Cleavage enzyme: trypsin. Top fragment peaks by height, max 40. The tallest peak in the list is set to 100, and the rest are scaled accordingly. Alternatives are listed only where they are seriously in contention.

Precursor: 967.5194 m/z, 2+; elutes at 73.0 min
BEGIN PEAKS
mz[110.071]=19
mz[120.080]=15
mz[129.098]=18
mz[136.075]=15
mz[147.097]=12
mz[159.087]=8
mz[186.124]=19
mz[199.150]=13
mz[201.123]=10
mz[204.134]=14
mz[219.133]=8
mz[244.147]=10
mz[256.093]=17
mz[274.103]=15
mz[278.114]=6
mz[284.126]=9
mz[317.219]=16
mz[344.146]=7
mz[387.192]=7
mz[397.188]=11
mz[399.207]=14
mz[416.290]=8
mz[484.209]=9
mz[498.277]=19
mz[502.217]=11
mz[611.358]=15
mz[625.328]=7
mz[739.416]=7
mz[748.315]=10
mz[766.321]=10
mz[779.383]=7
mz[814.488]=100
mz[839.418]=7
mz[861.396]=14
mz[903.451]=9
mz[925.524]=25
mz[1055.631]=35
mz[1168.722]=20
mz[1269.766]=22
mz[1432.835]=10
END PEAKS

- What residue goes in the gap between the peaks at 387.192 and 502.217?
  Subtraction gives 115.025, which matches the residue mass of aspartate (D) (115.027).

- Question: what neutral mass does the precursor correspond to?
  The value is 1933.024 Da, the product of (m/z − 1.00728) and 2.

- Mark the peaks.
  204.134 (y2 +GK), 317.219 (y3 +L), 416.290 (y4 +V), 814.488 (y8), 1055.631 (y10 +LQ), 1168.722 (y11 +I), 1269.766 (y12 +T), 1432.835 (y13 +Y), 274.103 (b3 +GTD), 387.192 (b4 +L), 502.217 (b5 +D), 766.321 (b7 +YT), 186.124 (y2-H2O), 925.524 (y9-NH3), 256.093 (b3-H2O), 484.209 (b5-H2O), 748.315 (b7-H2O), 861.396 (b8-H2O), 344.146 (int(DLD)), 399.207 (int(PGML)), 498.277 (int(PGMLV)), 611.358 (int(PGMLVL)), 136.075 (immonium Y)

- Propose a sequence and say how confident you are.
  GTDLDYTILQPGMLVLGK (0.99)

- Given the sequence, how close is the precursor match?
  The computed m/z is 967.5188; the error is therefore +0.6 ppm.